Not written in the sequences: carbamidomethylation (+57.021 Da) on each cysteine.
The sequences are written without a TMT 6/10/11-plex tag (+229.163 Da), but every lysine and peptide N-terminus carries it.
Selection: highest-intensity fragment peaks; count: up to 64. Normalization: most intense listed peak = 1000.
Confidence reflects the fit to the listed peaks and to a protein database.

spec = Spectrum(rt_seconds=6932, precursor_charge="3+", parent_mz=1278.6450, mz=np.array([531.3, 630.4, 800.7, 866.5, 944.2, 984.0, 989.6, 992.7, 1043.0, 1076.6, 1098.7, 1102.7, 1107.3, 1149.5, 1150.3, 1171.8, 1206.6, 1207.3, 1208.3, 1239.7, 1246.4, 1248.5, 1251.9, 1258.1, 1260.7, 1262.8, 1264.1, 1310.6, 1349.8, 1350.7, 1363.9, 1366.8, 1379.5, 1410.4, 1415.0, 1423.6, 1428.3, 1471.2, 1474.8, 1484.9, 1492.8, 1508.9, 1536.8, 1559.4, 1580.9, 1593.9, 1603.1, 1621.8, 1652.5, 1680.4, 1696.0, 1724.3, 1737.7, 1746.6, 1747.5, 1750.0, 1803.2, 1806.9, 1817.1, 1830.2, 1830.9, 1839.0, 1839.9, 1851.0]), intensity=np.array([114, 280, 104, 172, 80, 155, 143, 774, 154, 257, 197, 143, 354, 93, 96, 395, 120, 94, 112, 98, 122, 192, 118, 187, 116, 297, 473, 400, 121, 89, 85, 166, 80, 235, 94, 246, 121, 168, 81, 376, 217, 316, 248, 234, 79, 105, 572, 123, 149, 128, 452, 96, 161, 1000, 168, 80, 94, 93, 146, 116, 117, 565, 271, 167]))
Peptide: ITSVSTGNLCTEEQTPPPRPEAYPIPTQTYTR
How sure: 99%
Formula: C164[13C]4H266N43[15N]O56S
Share of listed intensity explained: 64%
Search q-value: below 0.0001
From protein: Afadin (AFDN, P55196)
Explained peaks: b3 531.3, b4 630.4, y7 866.5, y16²⁺ 944.2, b8 989.6, y17²⁺ 992.7, y18²⁺ 1043.0, y9 1076.6, b9 1102.7, y19²⁺ 1107.3, b19²⁺ 1149.5, y20²⁺ 1171.8, y10 1239.7, b10 or b21²⁺ 1262.8, y11 1310.6, y23²⁺ 1366.8, b23²⁺ 1379.5, y24²⁺ 1423.6, b24²⁺ 1428.3, y25-H2O²⁺ 1471.2, b12-H2O 1474.8, b25²⁺ 1484.9, b12 1492.8, y26²⁺ 1508.9, y13 1536.8, y27²⁺ 1559.4, y28²⁺ 1603.1, b13 1621.8, y29²⁺ 1652.5, y30²⁺ 1696.0, y31²⁺ 1746.6, b14 1750.0, b15 1851.0

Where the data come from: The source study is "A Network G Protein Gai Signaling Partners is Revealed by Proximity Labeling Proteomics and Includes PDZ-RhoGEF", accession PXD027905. Sample species: Homo sapiens. Peptides were produced with trypsin as the protease. MS/MS on Orbitrap Fusion, fragmentation by CID. Low-resolution MS/MS; allow 0.5 m/z on fragment masses.